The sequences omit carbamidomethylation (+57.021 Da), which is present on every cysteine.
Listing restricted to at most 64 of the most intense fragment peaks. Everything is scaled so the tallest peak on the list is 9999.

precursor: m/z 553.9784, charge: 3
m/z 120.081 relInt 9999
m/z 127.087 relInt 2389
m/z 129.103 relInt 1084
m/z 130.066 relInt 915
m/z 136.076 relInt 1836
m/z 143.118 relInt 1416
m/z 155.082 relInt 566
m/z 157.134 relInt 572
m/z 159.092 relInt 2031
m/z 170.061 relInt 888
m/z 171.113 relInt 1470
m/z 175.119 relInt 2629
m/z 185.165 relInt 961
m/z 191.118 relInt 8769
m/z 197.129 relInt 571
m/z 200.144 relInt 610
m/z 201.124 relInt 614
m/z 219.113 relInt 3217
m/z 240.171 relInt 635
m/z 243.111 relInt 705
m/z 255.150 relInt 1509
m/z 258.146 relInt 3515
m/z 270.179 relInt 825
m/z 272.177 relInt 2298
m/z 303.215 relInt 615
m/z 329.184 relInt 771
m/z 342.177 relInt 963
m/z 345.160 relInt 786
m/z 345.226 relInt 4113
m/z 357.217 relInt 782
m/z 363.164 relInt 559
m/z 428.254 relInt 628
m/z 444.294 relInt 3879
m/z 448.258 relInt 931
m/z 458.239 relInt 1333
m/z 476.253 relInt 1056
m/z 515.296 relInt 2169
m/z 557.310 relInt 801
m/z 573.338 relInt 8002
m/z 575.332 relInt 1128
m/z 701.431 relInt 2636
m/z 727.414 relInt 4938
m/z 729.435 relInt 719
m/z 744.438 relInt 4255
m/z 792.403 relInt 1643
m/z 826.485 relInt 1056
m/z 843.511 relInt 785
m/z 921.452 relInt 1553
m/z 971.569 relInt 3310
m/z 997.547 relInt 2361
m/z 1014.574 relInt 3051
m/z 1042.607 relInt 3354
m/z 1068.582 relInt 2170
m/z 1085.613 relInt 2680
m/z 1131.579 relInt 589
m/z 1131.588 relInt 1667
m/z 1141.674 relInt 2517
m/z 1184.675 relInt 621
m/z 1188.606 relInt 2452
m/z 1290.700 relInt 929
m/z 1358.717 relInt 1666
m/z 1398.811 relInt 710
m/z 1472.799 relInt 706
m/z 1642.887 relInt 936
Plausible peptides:
1. AFSGIVAGNVK(carb)EVGIR [0.90]
PTMs: carbamylation on K11
Elemental formula: C73H122N22O22
Monoisotopic mass: 1658.9104 Da
Backbone bonds with an ion: 11 of 15
Precursor neutral mass: 1658.913 Da
Residues the ladder does not order: A1-F2, S3-G4, G8-N9, G14-I15
Peak annotations: imm. F at 120.081 | internal GI-CO at 143.118 | internal GI at 171.113 | y1 at 175.119 | a2 at 191.118 | b2 at 219.113 | internal AGN at 243.111 | internal SGI at 258.146 | internal VAGN at 342.177 | b4-H2O at 345.160 | y3 at 345.226 | internal SGIV at 357.217 | b4 at 363.164 | y4 at 444.294 | a5 at 448.258 | b5-H2O at 458.239 | b5 at 476.253 | b6-H2O at 557.310 | y5 at 573.338 | y6-NH3 at 727.414 | y6 at 744.438 | y7-NH3 at 826.485 | y7 at 843.511 | y9-NH3 at 997.547 | y9 at 1014.574 | y10-NH3 at 1068.582 | y10 at 1085.613 | y11 at 1184.675

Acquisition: The sample material stems from Enterobacter cloacae. Conditions of this sample: strain: ATCC 23355; material: cell lysate; extract: streptavidin enrichment of click-labelled proteins. The peptides result from digestion with trypsin. Instrument used: Q Exactive Plus. Note that fragments of known charge are reported as if singly charged.